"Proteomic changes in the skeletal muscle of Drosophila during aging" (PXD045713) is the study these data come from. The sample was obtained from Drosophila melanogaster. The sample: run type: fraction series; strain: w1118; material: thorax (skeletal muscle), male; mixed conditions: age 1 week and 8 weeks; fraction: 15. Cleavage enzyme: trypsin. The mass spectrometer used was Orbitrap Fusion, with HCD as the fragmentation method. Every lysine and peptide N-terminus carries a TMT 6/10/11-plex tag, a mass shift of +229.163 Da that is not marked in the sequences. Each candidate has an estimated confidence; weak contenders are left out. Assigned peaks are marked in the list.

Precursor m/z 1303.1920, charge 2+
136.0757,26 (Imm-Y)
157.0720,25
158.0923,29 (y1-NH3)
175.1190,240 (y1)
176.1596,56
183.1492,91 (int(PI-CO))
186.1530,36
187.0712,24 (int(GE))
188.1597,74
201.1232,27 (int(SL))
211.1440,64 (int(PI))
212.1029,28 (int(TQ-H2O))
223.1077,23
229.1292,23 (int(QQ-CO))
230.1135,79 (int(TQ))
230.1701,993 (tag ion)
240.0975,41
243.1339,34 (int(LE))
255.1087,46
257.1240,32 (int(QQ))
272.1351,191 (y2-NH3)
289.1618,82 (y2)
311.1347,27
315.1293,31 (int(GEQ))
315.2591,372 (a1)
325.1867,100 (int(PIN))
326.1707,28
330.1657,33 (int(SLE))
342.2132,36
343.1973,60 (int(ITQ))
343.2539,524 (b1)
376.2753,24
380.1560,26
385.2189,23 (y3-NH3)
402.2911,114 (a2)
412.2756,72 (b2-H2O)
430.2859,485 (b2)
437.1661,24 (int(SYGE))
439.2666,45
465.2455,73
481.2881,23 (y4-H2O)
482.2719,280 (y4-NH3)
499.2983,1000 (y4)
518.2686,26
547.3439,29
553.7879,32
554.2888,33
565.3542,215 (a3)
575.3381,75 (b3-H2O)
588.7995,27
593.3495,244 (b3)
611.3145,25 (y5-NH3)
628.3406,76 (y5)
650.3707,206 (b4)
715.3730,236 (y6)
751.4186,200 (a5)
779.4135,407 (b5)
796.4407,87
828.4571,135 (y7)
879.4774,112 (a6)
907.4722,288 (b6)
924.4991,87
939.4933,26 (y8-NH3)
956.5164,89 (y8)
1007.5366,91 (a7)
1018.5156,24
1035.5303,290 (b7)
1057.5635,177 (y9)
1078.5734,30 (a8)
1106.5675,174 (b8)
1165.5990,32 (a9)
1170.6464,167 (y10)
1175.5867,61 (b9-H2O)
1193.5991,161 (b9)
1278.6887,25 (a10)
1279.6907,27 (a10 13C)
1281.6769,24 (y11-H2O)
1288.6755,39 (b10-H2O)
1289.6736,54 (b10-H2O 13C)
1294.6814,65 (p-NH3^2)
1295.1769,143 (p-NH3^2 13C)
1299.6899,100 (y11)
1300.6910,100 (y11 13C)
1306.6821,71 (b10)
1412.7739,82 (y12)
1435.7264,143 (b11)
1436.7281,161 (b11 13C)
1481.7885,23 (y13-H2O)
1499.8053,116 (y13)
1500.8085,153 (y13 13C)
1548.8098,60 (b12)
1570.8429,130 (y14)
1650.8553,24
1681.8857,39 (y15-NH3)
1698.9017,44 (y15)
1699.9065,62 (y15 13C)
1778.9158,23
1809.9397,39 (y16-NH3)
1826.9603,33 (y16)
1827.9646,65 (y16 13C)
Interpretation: LSYGEQQASLEITQISEPINR - very high
Formula: C110[13C]4H186N29[15N]O39; Calculated monoisotopic mass: 2604.3598 Da; Precursor mass error: +3.7 ppm; Share of listed intensity explained: 92%; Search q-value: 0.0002; Residues the ladder does not order: P18-I19